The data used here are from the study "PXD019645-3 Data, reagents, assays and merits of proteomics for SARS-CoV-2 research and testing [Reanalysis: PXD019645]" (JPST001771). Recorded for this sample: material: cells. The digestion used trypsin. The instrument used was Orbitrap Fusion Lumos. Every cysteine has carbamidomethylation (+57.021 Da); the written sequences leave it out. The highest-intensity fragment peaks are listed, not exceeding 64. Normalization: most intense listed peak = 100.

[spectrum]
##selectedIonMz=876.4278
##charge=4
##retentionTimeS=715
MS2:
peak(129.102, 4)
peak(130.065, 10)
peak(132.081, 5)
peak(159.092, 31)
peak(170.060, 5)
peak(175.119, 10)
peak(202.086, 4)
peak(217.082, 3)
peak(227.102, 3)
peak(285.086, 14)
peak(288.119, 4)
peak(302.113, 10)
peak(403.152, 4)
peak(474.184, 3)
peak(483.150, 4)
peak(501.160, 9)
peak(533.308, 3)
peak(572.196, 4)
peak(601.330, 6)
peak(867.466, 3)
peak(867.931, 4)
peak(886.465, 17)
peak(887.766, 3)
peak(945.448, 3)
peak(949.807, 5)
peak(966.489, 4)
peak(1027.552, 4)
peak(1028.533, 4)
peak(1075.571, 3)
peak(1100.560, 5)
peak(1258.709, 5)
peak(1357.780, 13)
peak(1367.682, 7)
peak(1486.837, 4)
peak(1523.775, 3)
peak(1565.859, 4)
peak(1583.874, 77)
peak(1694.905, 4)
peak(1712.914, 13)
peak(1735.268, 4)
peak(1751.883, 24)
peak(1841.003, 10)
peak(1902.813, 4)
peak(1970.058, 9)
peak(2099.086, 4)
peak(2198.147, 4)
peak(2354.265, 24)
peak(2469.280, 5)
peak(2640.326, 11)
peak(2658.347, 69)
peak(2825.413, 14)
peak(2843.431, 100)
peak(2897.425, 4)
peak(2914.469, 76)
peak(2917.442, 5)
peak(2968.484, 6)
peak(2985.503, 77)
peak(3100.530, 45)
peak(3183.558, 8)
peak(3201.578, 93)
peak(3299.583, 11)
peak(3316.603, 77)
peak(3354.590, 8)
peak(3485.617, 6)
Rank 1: WDTDAAWGMDRVEEKEPEVTISSIRPISER
Confidence: confident, 99%
Formula: C151H236N42O52S
Calculated monoisotopic mass: 3501.6834 Da
Precursor mass error: -0.4 ppm
Matched intensity: 75%
Cleavages seen: 18 of 29
Precursor neutral mass: 3501.682 Da
Annotated peaks: 159.092 W immonium; 175.119 y1+; 217.082 DT internal; 227.102 EP internal; 288.119 TDA internal; 302.113 b2+; 601.330 y5+; 1027.552 y9-NH3+; 1258.709 y11+; 1357.780 y12+; 1565.859 y14-H2O+; 1583.874 y14+; 1694.905 y15-H2O+; 1712.914 y15+; 1841.003 y16+; 1970.058 y17+; 2099.086 y18+; 2198.147 y19+; 2354.265 y20+; 2469.280 y21+; 2640.326 y23-NH3+; 2825.413 y24-H2O+; 2843.431 y24+; 2897.425 y25-NH3+; 2914.469 y25+; 2968.484 y26-NH3+; 2985.503 y26+; 3100.530 y27+; 3183.558 y28-H2O+; 3201.578 y28+; 3299.583 y29-NH3+; 3316.603 y29+